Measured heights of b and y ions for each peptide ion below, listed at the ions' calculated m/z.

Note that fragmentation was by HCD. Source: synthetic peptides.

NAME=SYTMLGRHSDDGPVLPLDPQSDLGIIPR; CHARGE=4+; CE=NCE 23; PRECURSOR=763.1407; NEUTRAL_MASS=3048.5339
peak_mz Abund annotation
175.119 0.02 y1
251.103 0.01 b2
272.172 0.23 y2
334.726 0.02 y6^2
352.150 0.01 b3
385.256 0.20 y3
435.756 0.01 y8^2
483.191 0.01 b4
498.340 0.10 y4
499.785 0.01 y9^2
517.248 0.01 b9^2
543.928 0.01 b15^3
548.311 0.90 y10^2
555.361 0.50 y5
574.761 0.01 b10^2
576.279 0.01 b16^3
596.275 0.01 b5
605.825 0.06 y11^2
632.275 0.02 b11^2
652.316 0.01 b18^3
660.786 0.04 b12^2
668.445 0.13 y6
684.667 0.02 b19^3
709.312 0.03 b13^2
710.893 0.08 y13^2
727.353 0.01 b20^3
756.364 0.02 b21^3
758.846 0.44 b14^2
767.435 0.01 y14^2
783.472 0.11 y7
794.706 0.01 b22^3
809.397 0.01 b7
815.388 1.00 b15^2
832.401 0.01 b23^3
851.408 0.02 b24^3
863.914 0.04 b16^2
870.504 0.27 y8
889.102 0.01 b25^3
920.457 0.13 b17^2
946.456 0.01 b8
977.970 0.87 b18^2
998.563 0.04 y9
1026.496 0.03 b19^2
1090.526 0.04 b20^2
1095.616 0.12 y10
1134.042 0.01 b21^2
1148.515 0.01 b10
1191.555 0.08 b22^2
1210.643 0.03 y11
1263.542 0.03 b11
1276.608 0.04 b24^2
1320.564 0.01 b12
1323.727 0.01 y12
1333.150 0.02 b25^2
1420.779 0.01 y13
1516.685 0.01 b14
1629.769 0.03 b15
END

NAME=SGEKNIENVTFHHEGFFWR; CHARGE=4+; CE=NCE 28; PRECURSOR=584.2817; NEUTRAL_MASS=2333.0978
peak_mz Abund annotation
145.061 0.08 b2
175.119 0.05 y1
254.637 0.01 y3^2
274.103 0.03 b3
315.166 0.03 b6^2
361.198 0.03 y2
379.688 0.11 b7^2
402.198 0.04 b4
421.533 0.02 y9^3
436.709 0.15 b8^2
455.216 0.09 y10^3
486.243 0.05 b9^2
488.239 0.07 y11^3
489.733 0.08 y7^2
508.267 0.05 y3
516.241 0.22 b5
526.253 0.06 y12^3
536.767 0.04 b10^2
541.590 0.02 b14^3
558.262 0.25 y8^2
569.267 0.03 y13^3
610.301 0.02 b11^2
629.325 0.35 b6
631.796 0.25 y9^2
655.335 0.03 y4
682.320 1.00 y10^2
687.674 0.03 y16^3
712.357 0.08 y5
730.689 0.12 y17^3
731.854 0.24 y11^2
747.360 0.02 b13^2
749.696 0.07 y18^3
758.368 0.16 b7
788.876 0.55 y12^2
841.399 0.08 y6
853.397 0.08 y13^2
872.411 0.18 b8
971.479 0.02 b9
978.458 0.11 y7
1115.517 0.02 y8
END

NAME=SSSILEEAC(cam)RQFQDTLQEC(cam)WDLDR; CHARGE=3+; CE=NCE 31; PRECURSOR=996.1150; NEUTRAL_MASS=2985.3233
peak_mz Abund annotation
175.071 0.08 b2
175.119 1.00 y1
290.146 0.16 y2
375.187 0.31 b4
403.230 0.55 y3
488.271 0.13 b5
518.257 0.21 y4
617.314 0.15 b6
704.336 0.29 y5
864.367 0.48 y6
993.409 0.69 y7
1005.460 0.25 y15^2
1085.476 0.20 y16^2
1120.994 0.27 y17^2
1121.468 1.00 y8
1185.516 0.45 y18^2
1234.552 0.34 y9
1250.037 0.78 y19^2
1261.584 0.24 b11
1306.579 0.77 y20^2
1335.600 0.31 y10
1408.653 0.14 b12
1450.627 0.21 y11
END

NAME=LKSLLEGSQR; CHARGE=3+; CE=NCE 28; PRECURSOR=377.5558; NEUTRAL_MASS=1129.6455
peak_mz Abund annotation
175.119 0.21 y1
195.608 0.04 y3^2
242.186 0.14 b2
303.178 0.13 y2
329.218 0.06 b3
342.718 0.04 b6^2
390.210 0.17 y3
442.302 0.23 b4
447.231 1.00 y4
509.288 0.20 y9^2
555.386 0.12 b5
576.274 0.61 y5
END

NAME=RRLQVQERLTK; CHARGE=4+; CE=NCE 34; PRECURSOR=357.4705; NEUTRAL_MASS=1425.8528
peak_mz Abund annotation
147.113 0.19 y1
157.108 0.11 b2^2
213.650 0.05 b3^2
248.160 0.13 y2
259.176 0.03 y4^2
277.680 0.28 b4^2
327.214 0.16 b5^2
356.212 1.00 b8^3
361.245 0.04 y3
391.243 0.26 b6^2
393.907 0.07 b9^3
426.294 0.17 b3
427.590 0.20 b10^3
437.261 0.03 y7^2
455.764 0.34 b7^2
533.815 0.03 b8^2
774.447 0.09 y6
873.515 0.04 y7
END

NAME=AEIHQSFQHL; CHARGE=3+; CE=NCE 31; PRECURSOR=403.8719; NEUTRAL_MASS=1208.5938
peak_mz Abund annotation
132.102 0.08 y1
201.087 0.24 b2
269.161 1.00 y2
380.193 0.45 y6^2
397.219 0.15 y3
448.722 0.51 y7^2
505.264 0.08 y8^2
544.288 0.11 y4
631.320 0.29 y5
759.378 0.21 y6
896.437 0.09 y7
END

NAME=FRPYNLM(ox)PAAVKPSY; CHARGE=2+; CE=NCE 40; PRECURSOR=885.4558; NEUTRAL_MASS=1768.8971
peak_mz Abund annotation
182.081 0.25 y1
269.113 0.89 y2
304.177 0.34 b2
366.166 1.00 y3
469.731 0.36 b7^2
494.261 0.24 y4
518.258 0.05 b8^2
564.293 0.05 b4
678.336 0.35 b5
791.420 0.53 b6
938.455 0.51 b7
1106.545 0.03 b9
1177.582 0.09 b10
1276.651 0.04 b11
END

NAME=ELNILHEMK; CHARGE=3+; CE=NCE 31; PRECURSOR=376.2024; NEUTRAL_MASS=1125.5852
peak_mz Abund annotation
147.113 0.43 y1
243.134 0.10 b2
272.631 0.47 y4^2
278.153 0.41 y2
329.173 0.29 y5^2
385.715 0.07 y6^2
407.196 0.34 y3
442.737 0.04 y7^2
544.255 1.00 y4
657.339 0.68 y5
770.423 0.08 y6
END

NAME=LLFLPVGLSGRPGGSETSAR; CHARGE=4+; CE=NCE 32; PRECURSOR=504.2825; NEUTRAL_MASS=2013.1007
peak_mz Abund annotation
175.119 0.10 y1
227.175 0.28 b2
333.188 0.04 y3
374.244 0.35 b3
431.207 0.03 y9^2
434.236 0.04 y4
487.328 0.21 b4
509.934 0.18 y16^3
537.768 0.20 y11^2
547.629 0.03 y17^3
563.278 0.04 y5
581.284 0.90 y12^2
584.381 0.14 b5
637.826 0.10 y13^2
666.337 1.00 y14^2
683.449 0.02 b6
715.871 0.15 y15^2
740.471 0.09 b7
764.397 0.18 y16^2
861.406 0.07 y9
1017.507 0.02 y10
END

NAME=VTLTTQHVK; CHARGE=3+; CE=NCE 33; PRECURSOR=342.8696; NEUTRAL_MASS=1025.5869
peak_mz Abund annotation
147.113 0.43 y1
192.124 0.01 y3^2
201.123 0.18 b2
246.181 0.28 y2
306.677 0.09 y5^2
357.201 0.10 y6^2
383.240 0.63 y3
511.299 0.18 y4
612.346 0.55 y5
713.394 1.00 y6
826.478 0.03 y7
END

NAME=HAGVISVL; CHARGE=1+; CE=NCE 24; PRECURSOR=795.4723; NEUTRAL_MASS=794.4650
peak_mz Abund annotation
209.103 0.14 b2
266.125 0.06 b3
365.193 0.46 b4
478.277 0.80 b5
565.309 0.37 b6
587.376 0.04 y6
658.413 0.04 y7
664.378 1.00 b7
END